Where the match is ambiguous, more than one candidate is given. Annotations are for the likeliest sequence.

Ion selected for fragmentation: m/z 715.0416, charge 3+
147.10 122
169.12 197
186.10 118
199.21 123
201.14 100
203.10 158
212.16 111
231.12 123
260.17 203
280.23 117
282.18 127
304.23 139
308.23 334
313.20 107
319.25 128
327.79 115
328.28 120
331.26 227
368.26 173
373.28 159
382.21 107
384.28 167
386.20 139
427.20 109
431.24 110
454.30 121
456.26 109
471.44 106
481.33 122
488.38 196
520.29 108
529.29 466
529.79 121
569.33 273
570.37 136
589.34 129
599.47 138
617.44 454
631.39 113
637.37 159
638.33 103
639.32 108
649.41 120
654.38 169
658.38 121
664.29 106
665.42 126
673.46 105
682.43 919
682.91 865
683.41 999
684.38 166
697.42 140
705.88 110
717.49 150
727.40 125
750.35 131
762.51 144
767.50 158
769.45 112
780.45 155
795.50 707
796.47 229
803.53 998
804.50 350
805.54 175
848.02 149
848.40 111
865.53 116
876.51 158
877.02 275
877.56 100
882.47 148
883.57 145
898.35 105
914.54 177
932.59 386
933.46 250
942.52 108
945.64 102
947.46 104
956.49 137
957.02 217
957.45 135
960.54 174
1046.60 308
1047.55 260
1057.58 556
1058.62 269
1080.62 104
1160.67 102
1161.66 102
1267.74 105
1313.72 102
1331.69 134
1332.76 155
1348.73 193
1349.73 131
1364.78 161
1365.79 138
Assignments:
y1	147.10
y2	260.17
y3	373.28
y4	488.38
y5	617.44
y7	803.53
y8	932.59
y9	1046.60
y10	1160.67
y11^2+	631.39
y12	1348.73
b3	308.23
b5	569.33
b6	682.43
b7	795.50
b8	882.47
b17^2+	942.52
y8-H2O	914.54
b6-NH3	665.42
b8-NH3	865.53
a3	280.23
a6	654.38
a7	767.50
b5 13C	570.37
b7 13C	796.47
y7 13C	804.50
y8 13C	933.46
y9 13C	1047.55
y12 13C	1349.73
Rank 1: LGHFNLISTNNESVEDLLK (confidence 99%)
PTMs: none; Elemental formula: C94H151N25O32; Calculated monoisotopic mass: 2142.0957 Da; Precursor error: +3.4 ppm; Matched intensity: 40%; Backbone bonds with an ion: 14 of 18; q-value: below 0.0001; Protein match: N5-carboxyaminoimidazole ribonucleotide synthase (purK, A9A5N1); Precursor neutral mass: 2142.103 Da; Residues whose order the peaks leave open: L1-H3, F4-N5, S13-V14

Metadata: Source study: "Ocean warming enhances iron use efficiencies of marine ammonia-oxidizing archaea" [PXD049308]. Organism of origin: Nitrosopumilus maritimus SCM1. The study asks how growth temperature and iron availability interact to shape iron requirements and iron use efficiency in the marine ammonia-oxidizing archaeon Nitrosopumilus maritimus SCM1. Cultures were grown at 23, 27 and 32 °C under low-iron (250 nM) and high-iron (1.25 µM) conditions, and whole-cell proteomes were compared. Conditions of this sample: strain: SCM1; material: whole cells; medium: trace metal clean medium with 1 mM ammonia. Proteolysis: trypsin. MS instrument: Orbitrap Fusion. MS2 resolution: low (0.5 m/z tolerance).